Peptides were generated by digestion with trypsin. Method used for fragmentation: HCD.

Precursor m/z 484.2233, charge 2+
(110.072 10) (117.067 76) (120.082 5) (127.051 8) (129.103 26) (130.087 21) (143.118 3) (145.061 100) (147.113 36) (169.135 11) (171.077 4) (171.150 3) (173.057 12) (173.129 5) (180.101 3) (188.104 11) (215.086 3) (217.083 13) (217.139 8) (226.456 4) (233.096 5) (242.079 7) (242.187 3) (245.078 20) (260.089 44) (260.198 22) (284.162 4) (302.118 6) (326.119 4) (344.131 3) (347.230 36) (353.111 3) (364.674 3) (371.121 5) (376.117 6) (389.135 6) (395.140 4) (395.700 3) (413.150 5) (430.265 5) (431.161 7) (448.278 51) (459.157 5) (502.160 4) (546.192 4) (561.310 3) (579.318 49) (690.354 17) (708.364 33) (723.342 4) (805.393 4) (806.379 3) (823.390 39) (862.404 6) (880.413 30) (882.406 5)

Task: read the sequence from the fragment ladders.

The neutral mass of the precursor (m/z 484.2233, 2+) is 966.432 Da.

Reading the y ions from the C-terminus, with water plus a proton (19.018) as the start:
y1 147.113: +128.095 = K
y2 260.198: +113.085 = L/I
y3 347.230: +87.032 = S
y4 448.278: +101.048 = T
y5 579.318: +131.040 = M
y6 708.364: +129.046 = E
y7 823.390: +115.026 = D
y8 880.413: +57.023 = G
Gap between the last y ion and the whole peptide (MH+): 87.03 = S

b ladder from the N-terminus, baseline proton = 1.007:
b2 145.061: +144.054 = possibly G + S (order not shown)
b3 260.089: +115.028 = D
b4 389.135: +129.046 = E

Answer: the peptide is SGDEMTSLK, with calculated mass 966.433 Da. Note that the steps do not separate L from I.

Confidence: very strong
Fragment annotation: 147.113 is y1 +K, 260.198 is y2 +L, 347.230 is y3 +S, 448.278 is y4 +T, 579.318 is y5 +M, 708.364 is y6 +E, 823.390 is y7 +D, 880.413 is y8 +G, 145.061 is b2 +SG, 260.089 is b3 +D, 389.135 is b4 +E, 129.103 is y1-H2O, 130.087 is y1-NH3, 242.187 is y2-H2O, 430.265 is y4-H2O, 561.310 is y5-H2O, 690.354 is y6-H2O, 862.404 is y8-H2O, 127.051 is b2-H2O, 242.079 is b3-H2O, 371.121 is b4-H2O, 502.160 is b5-H2O, 117.067 is a2, 173.057 is GD internal, 215.086 is MT-H2O internal, 217.083 is DE-CO internal, 233.096 is MT internal, 245.078 is DE internal, 376.117 is DEM internal